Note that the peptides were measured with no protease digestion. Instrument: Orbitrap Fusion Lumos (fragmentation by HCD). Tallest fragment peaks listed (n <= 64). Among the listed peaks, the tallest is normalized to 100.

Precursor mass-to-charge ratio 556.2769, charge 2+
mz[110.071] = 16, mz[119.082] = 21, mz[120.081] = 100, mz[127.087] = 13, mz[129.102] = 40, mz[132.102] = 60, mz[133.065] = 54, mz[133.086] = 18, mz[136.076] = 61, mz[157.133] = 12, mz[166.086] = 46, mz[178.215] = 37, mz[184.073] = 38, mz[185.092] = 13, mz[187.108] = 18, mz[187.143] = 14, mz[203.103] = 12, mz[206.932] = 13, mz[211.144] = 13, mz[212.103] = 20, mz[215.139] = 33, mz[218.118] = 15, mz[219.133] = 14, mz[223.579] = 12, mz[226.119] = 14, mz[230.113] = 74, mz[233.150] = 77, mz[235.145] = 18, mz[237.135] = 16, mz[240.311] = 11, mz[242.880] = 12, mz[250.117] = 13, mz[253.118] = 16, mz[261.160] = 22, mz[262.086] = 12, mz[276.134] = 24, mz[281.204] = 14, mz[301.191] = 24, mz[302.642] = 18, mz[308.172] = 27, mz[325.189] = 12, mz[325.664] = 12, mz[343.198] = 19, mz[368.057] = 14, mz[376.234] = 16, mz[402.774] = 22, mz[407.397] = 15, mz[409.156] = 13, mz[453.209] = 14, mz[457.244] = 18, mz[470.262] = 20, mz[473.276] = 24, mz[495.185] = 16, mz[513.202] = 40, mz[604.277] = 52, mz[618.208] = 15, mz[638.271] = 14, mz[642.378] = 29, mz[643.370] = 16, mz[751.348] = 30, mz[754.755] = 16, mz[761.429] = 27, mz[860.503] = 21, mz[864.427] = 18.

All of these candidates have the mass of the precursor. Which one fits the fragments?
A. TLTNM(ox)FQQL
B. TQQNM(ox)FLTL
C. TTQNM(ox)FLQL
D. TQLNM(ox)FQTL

D
Ion types: b and y; matched: 2 for A, 3 for B, 2 for C and 7 for D.

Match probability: 0.99
Matched peaks: 120.081 imm. F, 132.102 y1, 212.103 b2-H2O, 215.139 y2-H2O, 230.113 b2, 233.150 y2, 325.189 b3-H2O, 343.198 b3, 409.156 int NM(ox)F, 457.244 b4, 604.277 b5, 751.348 b6, 864.427 y7-H2O